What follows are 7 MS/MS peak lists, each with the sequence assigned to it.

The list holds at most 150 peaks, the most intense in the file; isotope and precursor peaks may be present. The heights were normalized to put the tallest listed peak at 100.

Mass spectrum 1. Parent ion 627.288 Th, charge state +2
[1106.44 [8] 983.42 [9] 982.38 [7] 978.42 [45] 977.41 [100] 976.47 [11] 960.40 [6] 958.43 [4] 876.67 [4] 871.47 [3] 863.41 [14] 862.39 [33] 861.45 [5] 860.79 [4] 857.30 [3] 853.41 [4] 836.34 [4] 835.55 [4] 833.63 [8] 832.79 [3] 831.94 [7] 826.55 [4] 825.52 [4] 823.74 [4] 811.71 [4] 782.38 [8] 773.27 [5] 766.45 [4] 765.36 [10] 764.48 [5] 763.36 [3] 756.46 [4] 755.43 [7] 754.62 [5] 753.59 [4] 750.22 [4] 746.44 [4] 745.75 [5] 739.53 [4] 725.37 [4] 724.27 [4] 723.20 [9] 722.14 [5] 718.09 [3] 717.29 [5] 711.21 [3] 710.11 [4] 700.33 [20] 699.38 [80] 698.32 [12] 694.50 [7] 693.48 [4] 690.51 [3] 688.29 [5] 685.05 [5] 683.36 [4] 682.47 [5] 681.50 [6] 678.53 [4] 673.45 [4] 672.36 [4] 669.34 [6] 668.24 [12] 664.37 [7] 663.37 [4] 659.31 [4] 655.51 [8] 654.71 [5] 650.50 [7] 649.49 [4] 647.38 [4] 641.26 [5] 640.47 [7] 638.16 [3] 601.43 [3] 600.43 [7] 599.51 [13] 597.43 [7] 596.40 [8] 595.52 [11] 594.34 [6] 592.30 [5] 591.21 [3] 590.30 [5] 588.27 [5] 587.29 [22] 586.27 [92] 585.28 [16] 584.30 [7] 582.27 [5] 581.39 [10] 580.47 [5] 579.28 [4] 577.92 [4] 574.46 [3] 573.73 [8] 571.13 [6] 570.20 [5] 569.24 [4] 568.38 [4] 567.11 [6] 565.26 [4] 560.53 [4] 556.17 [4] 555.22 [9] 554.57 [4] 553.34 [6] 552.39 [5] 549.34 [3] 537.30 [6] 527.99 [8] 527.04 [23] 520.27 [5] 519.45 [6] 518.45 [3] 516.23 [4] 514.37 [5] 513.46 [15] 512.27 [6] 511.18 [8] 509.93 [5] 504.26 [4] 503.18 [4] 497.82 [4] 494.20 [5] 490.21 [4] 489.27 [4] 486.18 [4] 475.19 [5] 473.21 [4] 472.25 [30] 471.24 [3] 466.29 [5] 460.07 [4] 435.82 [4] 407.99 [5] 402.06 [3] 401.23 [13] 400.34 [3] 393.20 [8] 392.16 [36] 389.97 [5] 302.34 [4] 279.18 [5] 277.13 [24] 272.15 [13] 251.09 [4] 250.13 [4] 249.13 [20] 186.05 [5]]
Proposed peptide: FEDYLNAESR(+10) - secure
Modifications: a heavy SILAC label on R10
Molecular formula: C48[13C]6H78N10[15N]4O20
Theoretical neutral mass: 1252.5599 Da
Source protein: Septin-7 (SEPTIN7, Q16181)
Location: 138-147
Organism: Homo sapiens
Precursor neutral mass: 1252.561 Da
Labelled peaks:
272.15  y2
401.23  y3
472.25  y4
586.27  y5
699.38  y6
862.39  y7
977.41  y8
277.13  b2
392.16  b3
555.22  b4
668.24  b5
782.38  b6
853.41  b7
982.38  b8
765.36  b6-NH3
249.13  a2
393.20  b3 isotope
402.06  y3 isotope
473.21  y4 isotope
556.17  b4 isotope
587.29  y5 isotope
669.34  b5 isotope
700.33  y6 isotope
766.45  b6-NH3 isotope
863.41  y7 isotope
978.42  y8 isotope

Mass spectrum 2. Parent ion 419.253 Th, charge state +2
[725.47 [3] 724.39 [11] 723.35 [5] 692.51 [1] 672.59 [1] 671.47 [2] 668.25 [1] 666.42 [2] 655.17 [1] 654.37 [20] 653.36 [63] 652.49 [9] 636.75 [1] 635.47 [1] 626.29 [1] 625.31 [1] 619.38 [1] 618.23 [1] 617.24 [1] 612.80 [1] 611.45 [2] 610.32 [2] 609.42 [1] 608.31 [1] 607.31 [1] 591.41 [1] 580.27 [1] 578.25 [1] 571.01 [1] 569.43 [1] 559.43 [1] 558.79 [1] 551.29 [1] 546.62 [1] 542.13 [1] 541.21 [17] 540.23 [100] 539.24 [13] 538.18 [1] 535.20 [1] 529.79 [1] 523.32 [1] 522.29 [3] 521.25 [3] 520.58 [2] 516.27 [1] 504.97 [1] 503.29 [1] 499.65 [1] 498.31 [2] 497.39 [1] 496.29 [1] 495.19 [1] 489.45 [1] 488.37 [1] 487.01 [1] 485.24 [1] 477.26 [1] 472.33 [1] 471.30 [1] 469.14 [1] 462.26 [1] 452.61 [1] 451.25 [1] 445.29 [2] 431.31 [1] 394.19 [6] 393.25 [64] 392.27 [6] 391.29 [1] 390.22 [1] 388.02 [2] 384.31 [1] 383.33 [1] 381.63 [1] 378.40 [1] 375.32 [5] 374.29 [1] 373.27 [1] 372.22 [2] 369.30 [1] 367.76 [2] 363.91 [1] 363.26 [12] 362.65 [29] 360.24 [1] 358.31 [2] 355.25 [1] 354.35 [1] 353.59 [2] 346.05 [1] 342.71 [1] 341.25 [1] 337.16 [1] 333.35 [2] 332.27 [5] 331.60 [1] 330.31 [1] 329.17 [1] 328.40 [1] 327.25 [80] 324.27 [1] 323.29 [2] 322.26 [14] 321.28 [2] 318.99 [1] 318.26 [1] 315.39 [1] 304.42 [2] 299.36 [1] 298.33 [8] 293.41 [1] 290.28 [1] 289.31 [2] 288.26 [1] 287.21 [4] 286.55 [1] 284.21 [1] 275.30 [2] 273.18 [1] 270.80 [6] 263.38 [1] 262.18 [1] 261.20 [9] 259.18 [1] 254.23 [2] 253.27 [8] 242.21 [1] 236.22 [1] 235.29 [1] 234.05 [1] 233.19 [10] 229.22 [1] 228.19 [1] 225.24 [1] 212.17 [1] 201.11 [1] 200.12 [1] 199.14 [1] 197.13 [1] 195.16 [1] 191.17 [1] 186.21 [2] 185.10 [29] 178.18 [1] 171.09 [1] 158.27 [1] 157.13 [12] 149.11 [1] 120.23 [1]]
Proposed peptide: LALFAHR(+10) - secure
Modifications: a heavy SILAC label on R7
Molecular formula: C33[13C]6H62N8[15N]4O8
Theoretical neutral mass: 836.4896 Da
Source protein: Vacuolar protein sorting-associated protein 35 (VPS35, Q96QK1)
Location: 306-312
Organism: Homo sapiens
Precursor neutral mass: 836.491 Da
Labelled peaks:
322.26  y2
393.25  y3
540.23  y4
270.80  y4++
653.36  y5
724.39  y6
362.65  y6++
298.33  b3
445.29  b4
157.13  a2
185.10  y1 or b2
327.25  y5++ or b6++
394.19  y3 isotope
541.21  y4 isotope
654.37  y5 isotope
725.47  y6 isotope

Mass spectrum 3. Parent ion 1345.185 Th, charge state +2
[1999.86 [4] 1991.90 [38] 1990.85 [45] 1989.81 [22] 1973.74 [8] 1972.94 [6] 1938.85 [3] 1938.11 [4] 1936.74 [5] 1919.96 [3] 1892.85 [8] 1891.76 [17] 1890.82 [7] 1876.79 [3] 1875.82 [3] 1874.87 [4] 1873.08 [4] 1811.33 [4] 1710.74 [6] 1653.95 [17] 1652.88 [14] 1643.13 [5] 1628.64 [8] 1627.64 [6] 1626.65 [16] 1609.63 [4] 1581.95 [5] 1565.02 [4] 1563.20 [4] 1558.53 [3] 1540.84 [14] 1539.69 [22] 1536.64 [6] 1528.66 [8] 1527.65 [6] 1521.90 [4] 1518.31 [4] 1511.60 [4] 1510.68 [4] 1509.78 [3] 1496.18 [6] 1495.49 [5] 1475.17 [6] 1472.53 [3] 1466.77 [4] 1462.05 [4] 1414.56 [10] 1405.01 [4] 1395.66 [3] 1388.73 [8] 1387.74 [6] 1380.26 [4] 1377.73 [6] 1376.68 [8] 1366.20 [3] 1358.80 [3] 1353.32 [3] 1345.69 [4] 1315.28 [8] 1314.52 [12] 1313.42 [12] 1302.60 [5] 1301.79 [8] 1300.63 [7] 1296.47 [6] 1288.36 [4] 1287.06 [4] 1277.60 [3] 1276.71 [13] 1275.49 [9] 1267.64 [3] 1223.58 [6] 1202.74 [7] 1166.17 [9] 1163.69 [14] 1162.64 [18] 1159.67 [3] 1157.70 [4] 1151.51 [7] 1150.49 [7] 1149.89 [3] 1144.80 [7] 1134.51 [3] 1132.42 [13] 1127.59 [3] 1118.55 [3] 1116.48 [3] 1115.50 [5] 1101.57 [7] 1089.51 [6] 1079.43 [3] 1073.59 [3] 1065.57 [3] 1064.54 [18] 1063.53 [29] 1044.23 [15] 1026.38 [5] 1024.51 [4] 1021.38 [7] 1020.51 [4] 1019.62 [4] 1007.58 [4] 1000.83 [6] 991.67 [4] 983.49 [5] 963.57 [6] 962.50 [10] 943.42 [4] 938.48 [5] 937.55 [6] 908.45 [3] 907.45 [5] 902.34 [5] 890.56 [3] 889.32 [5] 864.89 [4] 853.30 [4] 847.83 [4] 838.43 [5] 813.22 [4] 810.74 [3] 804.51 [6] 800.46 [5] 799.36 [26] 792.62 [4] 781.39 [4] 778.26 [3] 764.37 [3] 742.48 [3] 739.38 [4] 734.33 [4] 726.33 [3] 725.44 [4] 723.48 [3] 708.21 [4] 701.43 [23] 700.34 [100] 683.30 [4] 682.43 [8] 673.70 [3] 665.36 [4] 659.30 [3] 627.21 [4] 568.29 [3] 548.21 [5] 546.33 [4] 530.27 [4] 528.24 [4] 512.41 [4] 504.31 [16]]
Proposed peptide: NEDEDSPNK(+8)LYTLVTYVPVTTFK(+8) - secure
Modifications: a heavy SILAC label on K9 and a heavy SILAC label on K23
Molecular formula: C109[13C]12H185N23[15N]4O41
Theoretical neutral mass: 2688.3505 Da
Source protein: Large ribosomal subunit protein eL31 (RPL31, P62899)
Location: 93-115
Organism: Homo sapiens
Precursor neutral mass: 2688.355 Da
Labelled peaks:
504.31  y4
700.34  y6
799.36  y7
962.50  y8
1063.53  y9
1162.64  y10
1275.49  y11
1376.68  y12
1539.69  y13
1652.88  y14
1166.17  y20++
1150.49  b10
1313.42  b11
1414.56  b12
1527.65  b13
1626.65  b14
1890.82  b16
1989.81  b17
682.43  y6-H2O
781.39  y7-H2O
1358.80  y12-H2O
1132.42  b10-H2O
1296.47  b11-NH3
1510.68  b13-NH3
1609.63  b14-NH3
1710.74  b15-NH3
1972.94  b17-NH3
1044.23  y18++ or b18++
701.43  y6 isotope
800.46  y7 isotope
963.57  y8 isotope
1064.54  y9 isotope
1163.69  y10 isotope
1314.52  b11 isotope
1377.73  y12 isotope
1511.60  b13-NH3 isotope
1540.84  y13 isotope
1627.64  b14 isotope
1653.95  y14 isotope
1973.74  b17-NH3 isotope

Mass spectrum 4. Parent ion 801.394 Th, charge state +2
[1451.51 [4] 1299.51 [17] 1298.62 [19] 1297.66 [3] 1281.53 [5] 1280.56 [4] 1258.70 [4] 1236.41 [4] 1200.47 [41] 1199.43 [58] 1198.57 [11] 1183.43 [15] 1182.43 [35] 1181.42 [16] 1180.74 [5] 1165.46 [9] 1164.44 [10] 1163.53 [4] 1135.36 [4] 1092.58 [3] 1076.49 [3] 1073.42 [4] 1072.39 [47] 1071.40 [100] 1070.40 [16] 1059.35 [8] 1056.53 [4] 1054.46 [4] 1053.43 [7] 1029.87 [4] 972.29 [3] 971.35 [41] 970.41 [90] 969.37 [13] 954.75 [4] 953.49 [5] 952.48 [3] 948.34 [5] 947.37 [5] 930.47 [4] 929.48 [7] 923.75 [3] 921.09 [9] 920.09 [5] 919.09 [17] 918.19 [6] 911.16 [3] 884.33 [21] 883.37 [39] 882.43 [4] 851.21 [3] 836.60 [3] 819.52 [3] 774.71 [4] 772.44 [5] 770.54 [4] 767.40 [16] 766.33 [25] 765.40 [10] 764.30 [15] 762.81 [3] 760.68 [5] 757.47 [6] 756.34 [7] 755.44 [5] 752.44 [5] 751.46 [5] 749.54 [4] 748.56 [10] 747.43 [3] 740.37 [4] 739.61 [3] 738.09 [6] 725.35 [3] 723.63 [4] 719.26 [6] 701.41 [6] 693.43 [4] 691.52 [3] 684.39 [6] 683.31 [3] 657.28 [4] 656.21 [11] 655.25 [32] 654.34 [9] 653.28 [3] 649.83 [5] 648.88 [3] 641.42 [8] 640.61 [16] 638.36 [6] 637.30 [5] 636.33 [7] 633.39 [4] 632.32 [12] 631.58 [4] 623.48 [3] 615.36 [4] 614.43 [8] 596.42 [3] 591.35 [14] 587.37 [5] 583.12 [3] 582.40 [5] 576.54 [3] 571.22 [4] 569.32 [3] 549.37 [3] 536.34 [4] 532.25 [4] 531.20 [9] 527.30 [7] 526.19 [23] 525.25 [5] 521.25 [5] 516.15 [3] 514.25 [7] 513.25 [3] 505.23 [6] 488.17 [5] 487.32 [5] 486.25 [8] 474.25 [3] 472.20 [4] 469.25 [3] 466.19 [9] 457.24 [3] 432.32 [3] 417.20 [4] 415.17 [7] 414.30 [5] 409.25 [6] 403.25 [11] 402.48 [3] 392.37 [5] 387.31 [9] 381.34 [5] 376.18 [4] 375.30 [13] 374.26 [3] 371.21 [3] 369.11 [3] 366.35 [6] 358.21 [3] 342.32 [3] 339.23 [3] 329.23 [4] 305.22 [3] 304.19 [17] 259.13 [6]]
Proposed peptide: FGVVQTSVEEC(cam)SQK(+4) - secure
Modifications: carbamidomethylation on C11 and a SILAC label on K14
Molecular formula: C67H104[2H]4N18O25S
Theoretical neutral mass: 1600.7705 Da
Source protein: H(+)/Cl(-) exchange transporter 6 (CLCN6, P51797)
Location: 110-123
Organism: Homo sapiens
Precursor neutral mass: 1600.773 Da
Labelled peaks:
526.19  y4
655.25  y5
883.37  y7
970.41  y8
1071.40  y9
1199.43  y10
1298.62  y11
304.19  b3
403.25  b4
531.20  b5
632.32  b6
947.37  b9
1076.49  b10
1451.51  b13
766.33  y6-H2O
1053.43  y9-H2O
1181.42  y10-H2O
591.35  y10-H2O++
1280.56  y11-H2O
1281.53  y11-NH3
513.25  b5-H2O
514.25  b5-NH3
614.43  b6-H2O
701.41  b7-H2O
929.48  b9-H2O
527.30  y4 isotope
532.25  b5 isotope
633.39  b6 isotope
656.21  y5 isotope
767.40  y6-H2O isotope
884.33  y7 isotope
971.35  y8 isotope
1072.39  y9 isotope
1200.47  y10 isotope
1299.51  y11 isotope

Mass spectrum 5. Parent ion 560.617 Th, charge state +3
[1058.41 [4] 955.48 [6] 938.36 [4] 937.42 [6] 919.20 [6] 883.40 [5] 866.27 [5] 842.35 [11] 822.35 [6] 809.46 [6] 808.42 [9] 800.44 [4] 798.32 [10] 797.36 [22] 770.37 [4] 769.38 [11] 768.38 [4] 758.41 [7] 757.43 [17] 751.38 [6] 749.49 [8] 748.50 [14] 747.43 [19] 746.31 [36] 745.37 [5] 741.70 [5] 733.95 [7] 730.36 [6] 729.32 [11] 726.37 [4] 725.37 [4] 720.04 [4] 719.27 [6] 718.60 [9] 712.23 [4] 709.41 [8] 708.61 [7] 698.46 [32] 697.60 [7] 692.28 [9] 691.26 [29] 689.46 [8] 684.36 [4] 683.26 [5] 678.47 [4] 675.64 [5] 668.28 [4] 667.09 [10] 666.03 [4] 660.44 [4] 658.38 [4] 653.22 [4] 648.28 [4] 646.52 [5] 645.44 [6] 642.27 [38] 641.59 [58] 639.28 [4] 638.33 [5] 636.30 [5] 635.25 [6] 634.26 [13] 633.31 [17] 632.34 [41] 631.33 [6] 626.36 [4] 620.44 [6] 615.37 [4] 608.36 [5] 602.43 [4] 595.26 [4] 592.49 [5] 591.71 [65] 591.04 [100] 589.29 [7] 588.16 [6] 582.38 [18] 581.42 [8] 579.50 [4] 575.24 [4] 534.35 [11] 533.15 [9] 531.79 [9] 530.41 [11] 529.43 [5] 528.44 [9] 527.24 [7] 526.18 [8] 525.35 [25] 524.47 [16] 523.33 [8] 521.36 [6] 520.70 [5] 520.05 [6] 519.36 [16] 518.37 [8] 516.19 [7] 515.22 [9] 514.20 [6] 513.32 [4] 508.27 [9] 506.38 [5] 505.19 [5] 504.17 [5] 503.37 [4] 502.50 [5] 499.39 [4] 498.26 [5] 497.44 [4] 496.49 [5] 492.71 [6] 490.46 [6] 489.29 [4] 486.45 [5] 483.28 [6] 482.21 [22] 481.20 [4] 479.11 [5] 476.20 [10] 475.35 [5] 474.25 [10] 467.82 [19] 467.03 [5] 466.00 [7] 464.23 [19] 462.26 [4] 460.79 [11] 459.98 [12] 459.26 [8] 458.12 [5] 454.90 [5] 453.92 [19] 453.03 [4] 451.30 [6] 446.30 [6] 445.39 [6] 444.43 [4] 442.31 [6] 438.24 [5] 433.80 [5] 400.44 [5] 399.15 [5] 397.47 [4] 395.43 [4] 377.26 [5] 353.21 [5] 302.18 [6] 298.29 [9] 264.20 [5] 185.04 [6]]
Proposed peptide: R(+10)PPLC(cam)YHNGVQYR(+10) - secure
Modifications: a heavy SILAC label on R1, carbamidomethylation on C5 and a heavy SILAC label on R13
Molecular formula: C61[13C]12H110N16[15N]8O19S
Theoretical neutral mass: 1678.8265 Da
Source protein: Thrombospondin-1 (THBS1, P07996)
Location: 314-326
Organism: Homo sapiens
Precursor neutral mass: 1678.829 Da
Labelled peaks:
185.04  y1
476.20  y3
575.24  y4
632.34  y5
746.31  y6
883.40  y7
757.43  y12++
264.20  b2
474.25  b4
797.36  b6
467.82  b7++
667.09  b11++
633.31  y5 isotope
747.43  y6 isotope
798.32  b6 isotope

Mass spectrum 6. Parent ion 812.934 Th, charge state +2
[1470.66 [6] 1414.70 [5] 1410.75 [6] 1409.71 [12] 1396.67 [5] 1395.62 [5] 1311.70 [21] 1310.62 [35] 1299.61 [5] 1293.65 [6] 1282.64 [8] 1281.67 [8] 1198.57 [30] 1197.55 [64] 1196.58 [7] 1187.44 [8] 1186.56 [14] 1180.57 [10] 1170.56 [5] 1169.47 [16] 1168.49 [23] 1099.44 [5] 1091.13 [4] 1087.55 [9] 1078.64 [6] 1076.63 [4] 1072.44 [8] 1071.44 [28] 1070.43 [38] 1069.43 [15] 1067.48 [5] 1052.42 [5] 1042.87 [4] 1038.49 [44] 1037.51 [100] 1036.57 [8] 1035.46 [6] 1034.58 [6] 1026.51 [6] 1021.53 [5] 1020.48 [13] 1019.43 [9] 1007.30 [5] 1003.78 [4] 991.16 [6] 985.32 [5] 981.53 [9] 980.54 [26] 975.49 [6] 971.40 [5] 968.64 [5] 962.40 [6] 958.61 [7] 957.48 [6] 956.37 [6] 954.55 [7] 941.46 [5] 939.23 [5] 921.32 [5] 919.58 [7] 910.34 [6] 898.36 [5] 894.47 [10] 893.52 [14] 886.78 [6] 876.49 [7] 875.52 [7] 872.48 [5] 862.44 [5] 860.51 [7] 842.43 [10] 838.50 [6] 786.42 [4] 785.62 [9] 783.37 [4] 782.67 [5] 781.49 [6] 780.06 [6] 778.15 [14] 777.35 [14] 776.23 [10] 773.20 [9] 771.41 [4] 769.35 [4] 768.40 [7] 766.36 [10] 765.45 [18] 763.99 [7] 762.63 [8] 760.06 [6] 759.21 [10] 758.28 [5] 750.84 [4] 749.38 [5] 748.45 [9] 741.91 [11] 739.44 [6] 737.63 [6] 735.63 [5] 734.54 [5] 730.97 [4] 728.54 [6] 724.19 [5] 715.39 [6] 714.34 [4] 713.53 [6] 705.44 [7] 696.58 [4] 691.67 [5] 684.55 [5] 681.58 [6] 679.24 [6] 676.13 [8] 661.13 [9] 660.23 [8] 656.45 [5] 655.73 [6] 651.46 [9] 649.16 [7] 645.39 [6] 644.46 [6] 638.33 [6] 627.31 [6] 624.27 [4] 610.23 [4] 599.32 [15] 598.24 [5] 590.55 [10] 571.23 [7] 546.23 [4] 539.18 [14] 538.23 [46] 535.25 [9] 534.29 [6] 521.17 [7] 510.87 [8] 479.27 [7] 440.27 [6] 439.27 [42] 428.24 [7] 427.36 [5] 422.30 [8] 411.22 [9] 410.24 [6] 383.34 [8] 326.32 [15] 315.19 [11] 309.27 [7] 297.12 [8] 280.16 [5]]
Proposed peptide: QSVLC(cam)GSQNIVLNGK(+8) - secure
Modifications: carbamidomethylation on C5 and a heavy SILAC label on K15
Molecular formula: C61[13C]6H117N19[15N]2O23S
Theoretical neutral mass: 1623.8494 Da
Source protein: Dynactin subunit 5 (DCTN5, Q9BTE1)
Location: 25-39
Organism: Homo sapiens
Precursor neutral mass: 1623.853 Da
Labelled peaks:
439.27  y4
538.23  y5
651.46  y6
765.45  y7
893.52  y8
980.54  y9
1037.51  y10
1197.55  y11
599.32  y11++
1310.62  y12
1409.71  y13
315.19  b3
428.24  b4
1087.55  b10
1186.56  b11
1299.61  b12
1470.66  b14
748.45  y7-NH3
876.49  y8-NH3
1020.48  y10-NH3
1180.57  y11-NH3
1293.65  y12-NH3
297.12  b3-H2O
410.24  b4-H2O
411.22  b4-NH3
571.23  b5-NH3
627.31  b6-H2O
842.43  b8-H2O
956.37  b9-H2O
957.48  b9-NH3
1069.43  b10-H2O
1070.43  b10-NH3
1168.49  b11-H2O
1281.67  b12-H2O
1396.67  b13-NH3
440.27  y4 isotope
539.18  y5 isotope
749.38  y7-NH3 isotope
766.36  y7 isotope
894.47  y8 isotope
981.53  y9 isotope
1021.53  y10-NH3 isotope
1038.49  y10 isotope
1071.44  b10-NH3 isotope
1169.47  b11-H2O isotope
1187.44  b11 isotope
1198.57  y11 isotope
1311.70  y12 isotope
1410.75  y13 isotope

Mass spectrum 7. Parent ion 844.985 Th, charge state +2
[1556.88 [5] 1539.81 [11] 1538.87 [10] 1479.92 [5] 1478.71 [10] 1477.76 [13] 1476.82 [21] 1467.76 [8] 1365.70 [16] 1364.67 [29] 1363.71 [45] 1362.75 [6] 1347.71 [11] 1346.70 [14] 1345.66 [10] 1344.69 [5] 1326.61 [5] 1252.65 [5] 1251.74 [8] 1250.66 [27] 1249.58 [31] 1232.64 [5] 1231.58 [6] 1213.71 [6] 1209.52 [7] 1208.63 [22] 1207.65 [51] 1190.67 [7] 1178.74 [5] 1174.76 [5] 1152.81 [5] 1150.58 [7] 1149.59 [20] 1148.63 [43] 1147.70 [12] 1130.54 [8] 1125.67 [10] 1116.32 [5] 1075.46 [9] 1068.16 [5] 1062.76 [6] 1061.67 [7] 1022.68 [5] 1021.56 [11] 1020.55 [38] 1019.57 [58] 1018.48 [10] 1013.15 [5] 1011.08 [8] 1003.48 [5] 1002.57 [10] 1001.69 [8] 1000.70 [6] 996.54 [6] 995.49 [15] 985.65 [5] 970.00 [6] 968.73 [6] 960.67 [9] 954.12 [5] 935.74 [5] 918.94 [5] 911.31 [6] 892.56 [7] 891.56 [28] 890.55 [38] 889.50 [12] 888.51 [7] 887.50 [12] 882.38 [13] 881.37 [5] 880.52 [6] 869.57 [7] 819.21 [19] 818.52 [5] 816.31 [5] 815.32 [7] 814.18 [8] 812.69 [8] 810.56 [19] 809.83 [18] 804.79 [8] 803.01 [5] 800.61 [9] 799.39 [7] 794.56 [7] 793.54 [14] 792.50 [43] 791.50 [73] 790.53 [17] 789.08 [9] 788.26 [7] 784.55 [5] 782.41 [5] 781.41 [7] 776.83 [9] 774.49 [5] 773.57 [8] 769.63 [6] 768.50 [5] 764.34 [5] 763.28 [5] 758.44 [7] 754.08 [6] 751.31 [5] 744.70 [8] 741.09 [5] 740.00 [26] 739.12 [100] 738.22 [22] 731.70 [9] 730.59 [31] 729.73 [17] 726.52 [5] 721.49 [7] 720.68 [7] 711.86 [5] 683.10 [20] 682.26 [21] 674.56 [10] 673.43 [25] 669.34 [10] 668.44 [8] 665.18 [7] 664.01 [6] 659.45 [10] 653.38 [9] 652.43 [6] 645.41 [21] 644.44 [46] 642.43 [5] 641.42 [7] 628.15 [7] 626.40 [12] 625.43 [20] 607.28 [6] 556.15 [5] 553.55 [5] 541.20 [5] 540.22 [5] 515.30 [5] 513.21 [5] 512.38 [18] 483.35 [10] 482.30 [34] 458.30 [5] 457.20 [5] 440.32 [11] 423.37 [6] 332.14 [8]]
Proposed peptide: LVINTEEVFR(+6)PYAK(+4) - secure
Modifications: a heavy SILAC label on R10 and a SILAC label on K14
Molecular formula: C72[13C]6H119[2H]4N19O22
Theoretical neutral mass: 1687.9542 Da
Source protein: DNA-dependent protein kinase catalytic subunit (PRKDC, P78527)
Location: 2149-2162
Organism: Homo sapiens
Precursor neutral mass: 1687.955 Da
Labelled peaks:
482.30  y4
644.44  y5
791.50  y6
890.55  y7
1019.57  y8
1148.63  y9
1249.58  y10
625.43  y10++
1363.71  y11
1476.82  y12
739.12  y12++
440.32  b4
799.39  b7
1207.65  b10
1467.76  b12
1538.87  b13
773.57  y6-H2O
1002.57  y8-NH3
1231.58  y10-H2O
1346.70  y11-NH3
652.43  b6-H2O
653.38  b6-NH3
781.41  b7-H2O
880.52  b8-H2O
1190.67  b10-NH3
483.35  y4 isotope
645.41  y5 isotope
792.50  y6 isotope
891.56  y7 isotope
1003.48  y8-NH3 isotope
1020.55  y8 isotope
1149.59  y9 isotope
1208.63  b10 isotope
1250.66  y10 isotope
1347.71  y11-NH3 isotope
1364.67  y11 isotope
1477.76  y12 isotope
1539.81  b13 isotope

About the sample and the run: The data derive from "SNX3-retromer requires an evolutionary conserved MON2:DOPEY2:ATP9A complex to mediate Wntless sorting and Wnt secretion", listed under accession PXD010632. Sample from Homo sapiens. The study identifies interaction partners of the retromer-associated sorting nexin SNX3 in human cells to understand how SNX3-retromer sorts the Wnt chaperone Wntless. GFP, GFP-SNX3 and GFP-SNX12 expressing RPE-1 cells were SILAC-labelled, immunoisolated with GFP traps, pooled and analysed together in one multiplexed LC-MS/MS dataset. Peptides were generated by digestion with trypsin. Peptides were fragmented with CID and the spectra were recorded on LTQ Orbitrap Velos. Fragment m/z values are accurate only to about 0.5.